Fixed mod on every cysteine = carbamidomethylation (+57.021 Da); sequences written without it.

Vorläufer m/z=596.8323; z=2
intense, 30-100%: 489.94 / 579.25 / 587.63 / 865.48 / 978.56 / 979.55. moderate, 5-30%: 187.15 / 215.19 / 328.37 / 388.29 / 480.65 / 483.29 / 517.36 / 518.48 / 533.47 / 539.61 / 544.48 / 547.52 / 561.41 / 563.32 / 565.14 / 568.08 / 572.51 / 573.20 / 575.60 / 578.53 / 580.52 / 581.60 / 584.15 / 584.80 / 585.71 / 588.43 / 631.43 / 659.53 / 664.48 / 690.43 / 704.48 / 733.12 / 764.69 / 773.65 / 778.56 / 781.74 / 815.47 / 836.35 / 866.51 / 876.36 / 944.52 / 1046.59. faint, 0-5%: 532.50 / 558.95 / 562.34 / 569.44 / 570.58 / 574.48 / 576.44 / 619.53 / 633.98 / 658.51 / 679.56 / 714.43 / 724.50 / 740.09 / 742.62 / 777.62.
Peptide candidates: {"TILSNFEQLK": "firm, 99%"}
Monoisotopic mass: 1191.6499 Da; Precursor mass error: +0.1 ppm; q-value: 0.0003; Order not shown by the fragments: T1-I2, Q8-L9
Fragment matches: 388.29 = y3+, 517.36 = y4+, 664.48 = y5+, 778.56 = y6+, 865.48 = y7+, 978.56 = y8+, 489.94 = y8++, 215.19 = b2+, 328.37 = b3+, 1046.59 = b9+, 658.51 = b6-H2O+, 187.15 = a2+, 587.63 = parent-H2O++, 518.48 = y4+ 13C, 866.51 = y7+ 13C, 979.55 = y8+ 13C

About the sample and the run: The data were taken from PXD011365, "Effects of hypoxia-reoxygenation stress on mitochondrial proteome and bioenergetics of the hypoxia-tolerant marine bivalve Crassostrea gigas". Source species: Magallana gigas. Cleaved with trypsin. Tandem mass spectra were obtained by CID. The fragment scans are low resolution (about ±0.5 m/z).